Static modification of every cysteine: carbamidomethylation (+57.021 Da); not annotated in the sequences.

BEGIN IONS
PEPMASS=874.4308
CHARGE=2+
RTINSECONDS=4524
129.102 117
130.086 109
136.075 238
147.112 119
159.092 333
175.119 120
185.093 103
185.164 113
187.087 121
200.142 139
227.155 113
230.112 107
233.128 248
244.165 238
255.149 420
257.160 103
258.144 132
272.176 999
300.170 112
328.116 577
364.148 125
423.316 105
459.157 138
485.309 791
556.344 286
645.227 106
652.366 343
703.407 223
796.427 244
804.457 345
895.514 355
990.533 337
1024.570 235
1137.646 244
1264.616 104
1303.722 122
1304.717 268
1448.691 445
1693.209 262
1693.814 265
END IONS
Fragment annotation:
y1 +K 147.112
y4 +PIQ 485.309
y5 +A 556.344
y6 +F 703.407
y7 +T 804.457
y8 +W 990.533
y12 1448.691
b2 +WI 300.170
y1-H2O 129.102
y1-NH3 130.086
y2-H2O 257.160
y2-NH3 258.144
a2 272.176
internal-PDD 328.116
internal-PDDM 459.157
internal-PDDMW 645.227
immonium W 159.092
Putative peptide: WIPDDMWTFAPIQK (prob. 99%)
PTMs: none | Molecular formula: C84H118N18O21S | Monoisotopic mass: 1746.8440 Da | Share of listed intensity explained: 53% | Cleavages seen: 7 of 13 | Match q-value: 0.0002 | Protein match: RE54691p (Dmel\CG3803, Q9W1F5) | Protein's organism: Drosophila melanogaster | Neutral mass: 1746.847 Da | Residues whose order the peaks leave open: W1-I2, P3-M6, P11-Q13

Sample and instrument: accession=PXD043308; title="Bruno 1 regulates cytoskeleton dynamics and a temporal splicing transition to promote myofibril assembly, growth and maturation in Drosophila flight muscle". Sample source (organism): Drosophila melanogaster. Recorded for this sample: material: flight muscle. Protease used: trypsin. Instrument: Q Exactive HF (fragmentation by HCD).